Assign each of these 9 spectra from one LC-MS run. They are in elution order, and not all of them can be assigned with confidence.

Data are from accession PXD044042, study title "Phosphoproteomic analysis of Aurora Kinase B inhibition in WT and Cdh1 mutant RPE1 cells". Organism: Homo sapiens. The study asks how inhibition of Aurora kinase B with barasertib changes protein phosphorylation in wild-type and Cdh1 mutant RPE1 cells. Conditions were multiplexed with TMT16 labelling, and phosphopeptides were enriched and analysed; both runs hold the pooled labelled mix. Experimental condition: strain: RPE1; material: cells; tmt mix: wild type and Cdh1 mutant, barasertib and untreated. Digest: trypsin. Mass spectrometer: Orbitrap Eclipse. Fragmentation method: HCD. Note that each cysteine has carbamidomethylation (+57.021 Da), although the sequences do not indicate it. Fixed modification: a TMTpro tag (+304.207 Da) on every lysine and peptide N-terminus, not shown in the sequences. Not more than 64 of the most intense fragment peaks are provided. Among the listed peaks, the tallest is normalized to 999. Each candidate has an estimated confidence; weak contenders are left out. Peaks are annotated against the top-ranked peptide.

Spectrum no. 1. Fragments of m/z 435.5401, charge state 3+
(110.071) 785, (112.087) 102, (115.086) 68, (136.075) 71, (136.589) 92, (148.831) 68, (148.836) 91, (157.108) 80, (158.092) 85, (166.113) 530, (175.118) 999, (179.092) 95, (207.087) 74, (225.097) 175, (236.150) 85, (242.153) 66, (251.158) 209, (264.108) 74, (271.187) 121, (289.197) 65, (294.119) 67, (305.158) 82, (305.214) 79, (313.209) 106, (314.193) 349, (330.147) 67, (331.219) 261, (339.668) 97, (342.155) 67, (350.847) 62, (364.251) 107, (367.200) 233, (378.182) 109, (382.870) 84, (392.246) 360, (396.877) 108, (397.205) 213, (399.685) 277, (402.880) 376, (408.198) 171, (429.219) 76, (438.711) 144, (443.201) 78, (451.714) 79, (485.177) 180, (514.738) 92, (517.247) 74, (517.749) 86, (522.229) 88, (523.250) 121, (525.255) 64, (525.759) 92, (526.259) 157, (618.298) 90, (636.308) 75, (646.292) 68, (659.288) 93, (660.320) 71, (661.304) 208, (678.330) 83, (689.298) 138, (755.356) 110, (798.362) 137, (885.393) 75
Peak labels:
175.118 y1
331.219 y2
166.113 y2^2
305.158 y4^2
392.246 b1
157.108 y1-H2O
158.092 y1-NH3
313.209 y2-H2O
314.193 y2-NH3
429.219 y3-NH3
678.330 y5-H3PO4
339.668 y5-H3PO4^2
408.198 y6-H3PO4^2
438.711 b5-H3PO4^2
364.251 a1
402.880 precursor-H3PO4^3
110.071 Imm-H
112.087 Imm-R-NH3
136.075 Imm-Y
305.214 tag ion
Proposed sequence: SHS[Phospho]YDRR
Assignment confidence: confident, 99%
Alternatives: -
Molecular formula: C45[13C]7H83N16[15N]2O19P | Source protein: Serine/Arginine-related protein 53 (RSRC1, Q96IZ7)

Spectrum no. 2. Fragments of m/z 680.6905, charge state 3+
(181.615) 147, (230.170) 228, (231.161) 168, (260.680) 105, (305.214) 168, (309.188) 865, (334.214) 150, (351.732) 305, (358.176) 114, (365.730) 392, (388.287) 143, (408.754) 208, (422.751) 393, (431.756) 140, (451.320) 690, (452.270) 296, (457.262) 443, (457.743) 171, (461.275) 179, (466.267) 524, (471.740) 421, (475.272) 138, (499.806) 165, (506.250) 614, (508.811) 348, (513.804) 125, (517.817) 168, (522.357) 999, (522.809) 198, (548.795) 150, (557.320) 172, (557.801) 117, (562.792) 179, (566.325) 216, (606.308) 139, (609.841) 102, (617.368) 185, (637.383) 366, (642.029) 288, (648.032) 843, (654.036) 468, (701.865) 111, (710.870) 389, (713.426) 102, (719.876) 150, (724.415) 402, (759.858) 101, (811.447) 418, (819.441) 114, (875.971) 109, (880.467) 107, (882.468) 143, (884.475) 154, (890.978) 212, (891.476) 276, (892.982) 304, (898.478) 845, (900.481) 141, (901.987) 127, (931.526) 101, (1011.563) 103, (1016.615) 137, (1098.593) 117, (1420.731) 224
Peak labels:
451.320 y1
522.357 y2
637.383 y3
724.415 y4
811.447 y5
898.478 y6
1011.563 y7
1098.593 y8
231.161 b1^2
358.176 b3^2
471.740 b5^2
759.858 b11^2
880.467 y6-H2O
617.368 b3-H3PO4
309.188 b3-H3PO4^2
365.730 b4-H3PO4^2
422.751 b5-H3PO4^2
931.526 b6-H3PO4
466.267 b6-H3PO4^2
506.250 b6-H2O^2
522.809 b7-H3PO4^2
562.792 b7-H2O^2
566.325 b8-H3PO4^2
606.308 b8-H2O^2
609.841 b9-H3PO4^2
1420.731 b11-H3PO4
710.870 b11-H3PO4^2
648.032 precursor-H3PO4^3
305.214 tag ion
Proposed sequence: RSS[Phospho]LNSISSSDAK
Assignment confidence: probable, 85%
Alternatives: RS[Phospho]SLNSISSSDAK (unlikely, 15%)
Molecular formula: C69[13C]14H145N20[15N]4O32P | Source protein: Dual specificity calcium/calmodulin-dependent 3',5'-cyclic nucleotide phosphodiesterase 1C (PDE1C, Q14123)

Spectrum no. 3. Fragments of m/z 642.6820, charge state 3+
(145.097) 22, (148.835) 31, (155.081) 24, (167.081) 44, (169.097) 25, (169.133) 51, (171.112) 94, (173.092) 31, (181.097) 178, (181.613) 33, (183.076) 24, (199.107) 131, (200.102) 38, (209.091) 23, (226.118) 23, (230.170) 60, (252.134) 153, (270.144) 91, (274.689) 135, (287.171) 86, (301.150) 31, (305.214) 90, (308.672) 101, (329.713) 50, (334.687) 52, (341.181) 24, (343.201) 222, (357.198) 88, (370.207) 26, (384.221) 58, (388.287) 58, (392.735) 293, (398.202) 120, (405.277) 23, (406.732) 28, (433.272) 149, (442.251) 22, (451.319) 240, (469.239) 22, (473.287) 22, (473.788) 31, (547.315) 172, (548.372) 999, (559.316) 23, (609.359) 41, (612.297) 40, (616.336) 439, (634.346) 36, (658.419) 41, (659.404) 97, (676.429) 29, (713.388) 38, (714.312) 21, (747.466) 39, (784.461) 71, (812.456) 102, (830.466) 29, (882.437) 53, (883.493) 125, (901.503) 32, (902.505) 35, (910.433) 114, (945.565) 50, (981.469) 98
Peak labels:
451.319 y1
548.372 y2
274.689 y2^2
676.429 y3
747.466 y4
945.565 y6
473.287 y6^2
433.272 b1
547.315 b2
714.312 b3
910.433 b5
981.469 b6
658.419 y3-H2O
659.404 y3-NH3
616.336 b3-H3PO4
713.388 b4-H3PO4
812.456 b5-H3PO4
883.493 b6-H3PO4
405.277 a1
882.437 a5
145.097 int(TA-CO)
155.081 int(TA-H2O)
169.097 int(AP)
171.112 int(VA)
173.092 int(TA)
181.097 int(PT-H2O)
199.107 int(PT)
200.102 int(AQ)
226.118 int(QP)
252.134 int(APT-H2O)
270.144 int(APT)
301.150 int(TAQ)
341.181 int(APTA)
398.202 int(PTAQ)
305.214 tag ion
Proposed sequence: QNS[Phospho]PVAPTAQPK
Assignment confidence: confident, 99%
Alternatives: -
Molecular formula: C69[13C]14H139N18[15N]4O27P | Source protein: Coiled-coil and C2 domain-containing protein 1A (CC2D1A, Q6P1N0)

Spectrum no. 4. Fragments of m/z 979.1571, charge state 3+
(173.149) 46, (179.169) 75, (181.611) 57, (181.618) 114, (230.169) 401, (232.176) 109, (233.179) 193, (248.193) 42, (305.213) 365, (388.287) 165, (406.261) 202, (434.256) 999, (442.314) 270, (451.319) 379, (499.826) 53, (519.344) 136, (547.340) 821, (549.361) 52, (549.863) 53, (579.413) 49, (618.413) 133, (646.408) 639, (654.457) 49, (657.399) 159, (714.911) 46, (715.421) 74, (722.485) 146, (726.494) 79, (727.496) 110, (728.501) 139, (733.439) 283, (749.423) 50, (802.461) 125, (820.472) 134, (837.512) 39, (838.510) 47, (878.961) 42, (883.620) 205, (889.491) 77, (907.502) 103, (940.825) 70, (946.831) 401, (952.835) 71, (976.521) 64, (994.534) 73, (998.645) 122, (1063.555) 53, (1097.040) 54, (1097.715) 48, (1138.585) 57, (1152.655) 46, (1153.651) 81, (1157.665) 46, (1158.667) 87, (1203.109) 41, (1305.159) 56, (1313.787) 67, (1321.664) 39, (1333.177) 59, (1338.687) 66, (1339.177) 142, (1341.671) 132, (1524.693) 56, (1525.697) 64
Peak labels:
451.319 y1
883.620 y2
442.314 y2^2
998.645 y3
499.826 y3^2
1097.715 y4
549.361 y4^2
1313.787 y6
657.399 y6^2
714.911 y7^2
434.256 b1
547.340 b2
646.408 b3
733.439 b4
820.472 b5
907.502 b6
994.534 b7
1138.585 b9
749.423 y8-H3PO4^2
878.961 y11-H3PO4^2
802.461 b5-H2O
889.491 b6-H2O
976.521 b7-H2O
1063.555 b8-H2O
1524.693 b13-H3PO4
406.261 a1
519.344 a2
618.413 a3
305.213 tag ion
549.863 y4^2 13C
1525.697 b13-H3PO4 13C
Proposed sequence: ELVSSSSSGSDS[Phospho]DSEVDKK
Assignment confidence: probable, 85%
Alternatives: ELVSSSSSGS[Phospho]DSDSEVDKK (unlikely, 10%)
Molecular formula: C100[13C]21H203N24[15N]6O50P | Source protein: Activated RNA polymerase II transcriptional coactivator p15 (SUB1, P53999)

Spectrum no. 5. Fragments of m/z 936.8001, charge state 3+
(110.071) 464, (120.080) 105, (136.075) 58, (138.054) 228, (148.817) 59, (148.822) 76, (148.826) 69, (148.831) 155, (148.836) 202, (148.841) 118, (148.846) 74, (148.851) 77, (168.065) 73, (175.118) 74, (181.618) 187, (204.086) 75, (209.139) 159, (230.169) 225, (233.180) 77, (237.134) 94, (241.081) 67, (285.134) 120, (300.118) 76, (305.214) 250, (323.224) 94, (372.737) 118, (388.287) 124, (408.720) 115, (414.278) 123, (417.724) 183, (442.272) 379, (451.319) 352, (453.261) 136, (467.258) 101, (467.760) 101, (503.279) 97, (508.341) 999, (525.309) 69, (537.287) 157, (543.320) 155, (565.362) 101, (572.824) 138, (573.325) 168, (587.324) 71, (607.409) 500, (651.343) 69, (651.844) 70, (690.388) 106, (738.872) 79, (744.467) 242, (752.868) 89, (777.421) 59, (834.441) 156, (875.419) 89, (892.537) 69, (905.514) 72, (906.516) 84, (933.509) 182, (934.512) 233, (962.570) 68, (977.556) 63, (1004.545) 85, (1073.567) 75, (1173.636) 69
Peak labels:
451.319 y1
508.341 y2
607.409 y3
744.467 y4
372.737 y4^2
962.570 y6
442.272 b1
543.320 b2
690.388 b3
777.421 b4
834.441 b5
417.724 b5^2
933.509 b6
467.258 b6^2
1004.545 b7
525.309 b2-H2O
408.720 b5-H2O^2
1073.567 b8-H3PO4
537.287 b8-H3PO4^2
651.343 b10-H3PO4^2
414.278 a1
905.514 a6
209.139 int(HV-CO)
237.134 int(HV)
285.134 int(FH)
110.071 Imm-H
120.080 Imm-F
305.214 tag ion
467.760 b6^2 13C
651.844 b10-H3PO4^2 13C
Proposed sequence: HTFSGVAS[Phospho]VESSSGEAFHVGK
Assignment confidence: confident, 98%
Alternatives: -
Molecular formula: C108[13C]14H189N28[15N]4O41P | Source protein: Alpha-2-HS-glycoprotein (AHSG, P12763)

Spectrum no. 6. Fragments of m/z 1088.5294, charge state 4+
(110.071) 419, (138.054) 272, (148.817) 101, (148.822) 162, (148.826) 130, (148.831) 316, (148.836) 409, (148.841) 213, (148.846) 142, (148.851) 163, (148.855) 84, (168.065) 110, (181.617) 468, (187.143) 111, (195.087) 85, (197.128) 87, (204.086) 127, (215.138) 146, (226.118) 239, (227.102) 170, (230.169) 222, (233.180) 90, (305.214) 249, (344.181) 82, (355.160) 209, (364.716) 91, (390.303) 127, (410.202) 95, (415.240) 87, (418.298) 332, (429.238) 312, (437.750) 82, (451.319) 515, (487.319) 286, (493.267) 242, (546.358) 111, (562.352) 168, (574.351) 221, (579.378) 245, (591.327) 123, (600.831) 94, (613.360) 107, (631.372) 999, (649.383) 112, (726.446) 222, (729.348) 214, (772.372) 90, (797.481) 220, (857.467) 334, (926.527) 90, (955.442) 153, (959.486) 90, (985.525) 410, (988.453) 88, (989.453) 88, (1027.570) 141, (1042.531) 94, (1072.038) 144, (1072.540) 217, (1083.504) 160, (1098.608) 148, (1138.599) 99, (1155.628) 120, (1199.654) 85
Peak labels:
451.319 y1
579.378 y2
726.446 y3
797.481 y4
926.527 y5
1027.570 y6
1155.628 y7
959.486 y14^2
1072.038 y17^2
418.298 b1
729.348 b4
955.442 b6
1083.504 b7
562.352 y2-NH3
1138.599 y7-NH3
487.319 b2-H3PO4
574.351 b3-H3PO4
631.372 b4-H3PO4
857.467 b6-H3PO4
985.525 b7-H3PO4
1098.608 b8-H3PO4
1199.654 b9-H3PO4
390.303 a1
187.143 int(IT-CO)
195.087 int(GH)
197.128 int(IT-H2O)
215.138 int(IT)
226.118 int(PQ)
227.102 int(PE)
344.181 int(TLE)
355.160 int(PEQ)
410.202 int(PSPQ)
110.071 Imm-H
305.214 tag ion
1072.540 y17^2 13C
Proposed sequence: LS[Phospho]SGPEQITLEASSTEGHPGAPSPQHTDQTEAFQK
Assignment confidence: likely, 80%
Alternatives: LSS[Phospho]GPEQITLEASSTEGHPGAPSPQHTDQTEAFQK (unlikely, 20%)
Source protein: Pyridoxal-dependent decarboxylase domain-containing protein 1 (PDXDC1, Q6P996)

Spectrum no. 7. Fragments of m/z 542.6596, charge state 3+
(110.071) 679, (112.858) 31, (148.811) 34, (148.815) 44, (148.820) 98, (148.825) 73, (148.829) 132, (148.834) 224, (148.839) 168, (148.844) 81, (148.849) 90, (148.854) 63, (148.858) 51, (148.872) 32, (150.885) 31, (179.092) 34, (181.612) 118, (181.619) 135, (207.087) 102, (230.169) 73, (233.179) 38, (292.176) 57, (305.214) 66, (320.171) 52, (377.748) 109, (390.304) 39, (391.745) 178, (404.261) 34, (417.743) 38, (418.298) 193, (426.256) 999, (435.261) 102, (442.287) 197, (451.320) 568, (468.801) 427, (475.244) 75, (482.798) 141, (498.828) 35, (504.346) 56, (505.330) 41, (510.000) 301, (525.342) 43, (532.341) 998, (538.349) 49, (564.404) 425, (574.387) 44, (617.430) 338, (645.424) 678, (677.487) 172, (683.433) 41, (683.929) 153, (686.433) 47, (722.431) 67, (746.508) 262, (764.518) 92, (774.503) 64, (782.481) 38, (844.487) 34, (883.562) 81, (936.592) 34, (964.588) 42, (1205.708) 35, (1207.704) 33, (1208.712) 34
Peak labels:
451.320 y1
564.404 y2
677.487 y3
844.487 y4
418.298 b1
532.341 b2
645.424 b3
782.481 b4
391.745 b4^2
475.244 b5^2
746.508 y4-H3PO4
883.562 y5-H3PO4
442.287 y5-H3PO4^2
498.828 y6-H3PO4^2
426.256 b5-H3PO4^2
964.588 b6-H3PO4
482.798 b6-H3PO4^2
390.304 a1
504.346 a2
617.430 a3
510.000 precursor-H3PO4^3
110.071 Imm-H
305.214 tag ion
Proposed sequence: LNIHS[Phospho]IIK
Assignment confidence: confident, 99%
Alternatives: -
Molecular formula: C59[13C]14H127N14[15N]4O20P | Source protein: Dynamin-binding protein (DNMBP, Q6XZF7)

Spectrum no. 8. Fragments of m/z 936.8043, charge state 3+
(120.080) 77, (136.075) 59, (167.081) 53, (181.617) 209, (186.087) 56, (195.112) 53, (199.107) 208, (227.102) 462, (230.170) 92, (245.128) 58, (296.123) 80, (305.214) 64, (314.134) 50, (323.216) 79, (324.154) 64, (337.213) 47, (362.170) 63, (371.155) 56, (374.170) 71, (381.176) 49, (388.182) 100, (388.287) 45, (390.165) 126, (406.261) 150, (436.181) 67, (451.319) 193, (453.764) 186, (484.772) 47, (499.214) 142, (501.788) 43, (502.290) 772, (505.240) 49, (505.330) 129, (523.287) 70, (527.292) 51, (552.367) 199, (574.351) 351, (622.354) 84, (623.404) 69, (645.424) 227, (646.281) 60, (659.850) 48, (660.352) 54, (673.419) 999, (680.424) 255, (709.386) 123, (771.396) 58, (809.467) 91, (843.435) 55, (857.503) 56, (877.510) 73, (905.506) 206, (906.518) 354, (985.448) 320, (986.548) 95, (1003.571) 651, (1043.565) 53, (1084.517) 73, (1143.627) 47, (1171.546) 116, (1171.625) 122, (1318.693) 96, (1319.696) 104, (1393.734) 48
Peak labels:
451.319 y1
552.367 y2
623.404 y3
680.424 y4
809.467 y5
906.518 y6
453.764 y6^2
1003.571 y7
502.290 y7^2
406.261 b1
505.330 b2
771.396 b4
1084.517 b7
574.351 b3-H3PO4
673.419 b4-H3PO4
857.503 b6-H3PO4
986.548 b7-H3PO4
1043.565 b8-H3PO4
1171.625 b9-H3PO4
1318.693 b10-H3PO4
186.087 int(GQ)
195.112 int(PP)
199.107 int(PE-CO)
227.102 int(PE)
245.128 int(FP)
296.123 int(PSE-H2O)
314.134 int(PSE)
324.154 int(PPE)
371.155 int(PSEG)
374.170 int(FPE)
381.176 int(PPEG)
390.165 int(PEY)
499.214 int(PSEGQ)
646.281 int(PSEGQF)
120.080 Imm-F
136.075 Imm-Y
305.214 tag ion
1319.696 b10-H3PO4 13C
Proposed sequence: TVS[Phospho]VPSEGQFPEYPPEGATK
Assignment confidence: confident, 99%
Alternatives: -
Molecular formula: C111[13C]14H193N24[15N]4O42P | Source protein: Isoform 2 of Ras GTPase-activating protein nGAP (RASAL2, Q9UJF2-2)

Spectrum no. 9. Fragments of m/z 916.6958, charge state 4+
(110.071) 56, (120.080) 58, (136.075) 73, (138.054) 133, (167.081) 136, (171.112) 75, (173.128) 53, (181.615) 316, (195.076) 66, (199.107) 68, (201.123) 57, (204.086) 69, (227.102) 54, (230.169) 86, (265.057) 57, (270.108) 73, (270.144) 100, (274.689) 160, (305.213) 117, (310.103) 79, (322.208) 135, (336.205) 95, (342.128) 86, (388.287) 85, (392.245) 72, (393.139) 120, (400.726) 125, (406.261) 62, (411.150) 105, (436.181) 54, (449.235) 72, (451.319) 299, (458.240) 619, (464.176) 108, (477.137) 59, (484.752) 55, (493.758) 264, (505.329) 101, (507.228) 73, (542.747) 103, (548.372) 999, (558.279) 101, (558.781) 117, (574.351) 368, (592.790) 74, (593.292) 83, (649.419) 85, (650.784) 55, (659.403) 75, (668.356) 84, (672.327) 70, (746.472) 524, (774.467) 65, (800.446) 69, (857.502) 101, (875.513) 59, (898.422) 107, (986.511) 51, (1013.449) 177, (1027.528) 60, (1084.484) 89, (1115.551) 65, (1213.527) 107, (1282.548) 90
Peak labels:
451.319 y1
548.372 y2
274.689 y2^2
649.419 y3
746.472 y4
875.513 y5
392.245 b1
505.329 b2
672.327 b3
898.422 b5
1013.449 b6
1084.484 b7
1213.527 b8
857.502 y5-H2O
574.351 b3-H3PO4
800.446 b5-H3PO4
986.511 b7-H3PO4
1115.551 b8-H3PO4
1282.548 b9-H2O
171.112 int(PT-CO)
173.128 int(SL-CO)
199.107 int(PT)
201.123 int(SL)
227.102 int(PE)
265.057 int(S[Phospho]P)
342.128 int(PED)
477.137 int(PS[Phospho]PD)
305.213 tag ion
Proposed sequence: SLS[Phospho]PEDAESLSVLSVPS[Phospho]PDTANQEPTPK
Assignment confidence: possible, 40%
Alternatives: SLS[Phospho]PEDAESLS[Phospho]VLSVPSPDTANQEPTPK (unlikely, 20%); SLS[Phospho]PEDAESLSVLS[Phospho]VPSPDTANQEPTPK (unlikely, 15%); SLS[Phospho]PEDAES[Phospho]LSVLSVPSPDTANQEPTPK (unlikely, 5%); something unlisted (unlikely, 20%)
Source protein: Microtubule-associated protein 1A (MAP1A, P78559)